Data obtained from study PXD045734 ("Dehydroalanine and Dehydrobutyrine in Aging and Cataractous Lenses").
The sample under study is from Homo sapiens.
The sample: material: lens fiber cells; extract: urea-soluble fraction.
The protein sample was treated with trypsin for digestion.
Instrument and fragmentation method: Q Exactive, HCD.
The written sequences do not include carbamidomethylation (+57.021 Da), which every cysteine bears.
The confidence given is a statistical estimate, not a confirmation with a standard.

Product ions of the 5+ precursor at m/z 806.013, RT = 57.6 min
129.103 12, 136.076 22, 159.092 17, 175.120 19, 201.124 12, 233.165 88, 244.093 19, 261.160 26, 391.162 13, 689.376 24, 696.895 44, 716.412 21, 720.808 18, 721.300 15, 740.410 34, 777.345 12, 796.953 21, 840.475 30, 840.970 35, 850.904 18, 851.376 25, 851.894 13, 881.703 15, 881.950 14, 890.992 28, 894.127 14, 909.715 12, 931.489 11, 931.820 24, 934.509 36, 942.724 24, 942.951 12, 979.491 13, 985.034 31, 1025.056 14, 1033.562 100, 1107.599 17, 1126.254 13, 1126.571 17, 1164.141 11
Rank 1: LFDQFFGEHLLESDLFPTSTSLSPFYLRPPSFLR plus a sodium ion in place of a proton (+21.982 Da), site not determined [40%]
Marked peaks: 136.076 Y immonium; 175.120 y1; 201.124 int. SL; 233.165 a2; 244.093 int. DQ; 261.160 b2; 391.162 int. FDQ; 689.376 y18+++; 696.895 y11++; 716.412 y6; 740.410 y12++; 796.953 y13++; 840.475 y14++; 840.970 y14++ 13C; 890.992 y15++; 934.509 y16++; 985.034 y17++; 1025.056 y18-NH3++; 1033.562 y18++